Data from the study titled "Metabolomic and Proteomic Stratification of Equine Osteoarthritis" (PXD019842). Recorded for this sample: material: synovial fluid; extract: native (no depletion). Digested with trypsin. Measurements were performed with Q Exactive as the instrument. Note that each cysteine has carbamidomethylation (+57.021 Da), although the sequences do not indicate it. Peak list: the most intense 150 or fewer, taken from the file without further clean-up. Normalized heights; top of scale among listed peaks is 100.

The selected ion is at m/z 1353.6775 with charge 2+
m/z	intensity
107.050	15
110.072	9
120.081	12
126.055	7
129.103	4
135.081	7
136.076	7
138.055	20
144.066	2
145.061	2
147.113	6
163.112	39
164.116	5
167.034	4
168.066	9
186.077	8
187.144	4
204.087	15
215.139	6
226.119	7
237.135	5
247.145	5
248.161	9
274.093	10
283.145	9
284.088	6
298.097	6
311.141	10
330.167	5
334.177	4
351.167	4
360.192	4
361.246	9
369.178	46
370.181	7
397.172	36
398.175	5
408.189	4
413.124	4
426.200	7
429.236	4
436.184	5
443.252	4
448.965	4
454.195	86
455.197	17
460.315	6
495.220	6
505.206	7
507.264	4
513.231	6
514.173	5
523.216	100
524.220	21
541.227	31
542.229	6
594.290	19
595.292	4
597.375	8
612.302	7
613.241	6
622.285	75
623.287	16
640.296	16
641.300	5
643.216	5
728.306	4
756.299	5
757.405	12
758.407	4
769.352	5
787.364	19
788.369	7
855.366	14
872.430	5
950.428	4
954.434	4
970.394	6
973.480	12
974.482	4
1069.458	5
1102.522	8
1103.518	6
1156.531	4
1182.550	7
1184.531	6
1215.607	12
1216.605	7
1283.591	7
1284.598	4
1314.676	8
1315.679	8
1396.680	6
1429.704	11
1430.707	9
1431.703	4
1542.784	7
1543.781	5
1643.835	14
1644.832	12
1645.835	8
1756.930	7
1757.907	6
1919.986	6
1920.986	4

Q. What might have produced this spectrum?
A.
- [Gln->pyro-Glu]-QGDLGSVFYLTLDVLETDCHVLTK (confidence 99%)

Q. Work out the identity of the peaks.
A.
523.216: b6-H2O
454.195: b5
622.285: b7-H2O
369.178: a4
397.172: b4
541.227: b6
524.220: b6-H2O isotope
787.364: b8
455.197: b5 isotope
640.296: b7
623.287: b7-H2O isotope
1643.835: y14
757.405: y6
973.480: y8
1644.832: y14 isotope
1215.607: y10
120.081: imm F
1429.704: y12
311.141: internal FY
110.072: imm H
248.161: y2
283.145: internal FY-CO
1430.707: y12 isotope
361.246: y3
597.375: y5
1102.522: y9
1315.679: y11 isotope
1314.676: y11
1645.835: y14 2nd isotope
1542.784: y13
1216.605: y10 isotope
426.200: a5
136.076: imm Y
370.181: a4 isotope
788.369: b8 isotope
612.302: a7
1756.930: y15
542.229: b6 isotope
215.139: internal LT
284.088: b3
147.113: y1
298.097: internal CH
460.315: y4
1919.986: y16
1103.518: y9 isotope
513.231: a6
237.135: internal HV
398.175: b4 isotope
641.300: b7 isotope
1543.781: y13 isotope
872.430: y7
769.352: b8-H2O
436.184: b5-H2O
247.145: internal VF
330.167: internal TLD
514.173: internal TDCH
758.407: y6 isotope
950.428: b9
974.482: y8 isotope
1431.703: y12 2nd isotope
334.177: internal SVF
129.103: y1-H2O
443.252: internal LTLD
429.236: internal TLDV
1920.986: y16 isotope
187.144: internal LT-CO
413.124: internal DCH
145.061: internal GS

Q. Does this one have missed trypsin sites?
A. No.